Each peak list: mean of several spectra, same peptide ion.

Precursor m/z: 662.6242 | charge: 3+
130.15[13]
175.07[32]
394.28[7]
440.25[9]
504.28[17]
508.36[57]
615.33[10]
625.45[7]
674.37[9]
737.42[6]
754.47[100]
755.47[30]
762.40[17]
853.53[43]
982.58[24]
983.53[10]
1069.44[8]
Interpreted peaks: 175.07 (y1), 508.36 (y4), 737.42 (y6-NH3), 754.47 (y6), 755.47 (y6 13C), 853.53 (y7), 982.58 (y8), 983.53 (y8 13C)
Candidates:
- ADGKPGM[Oxidation]SDEEVMDFVSR | 90%
Chemical formula: C81H128N22O32S2; Theoretical neutral mass: 1984.8506 Da; Intensity explained: 76%

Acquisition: The sample was obtained from Zea mays. Fragmentation method: HCD. The fragment scans are low resolution (about ±0.5 m/z).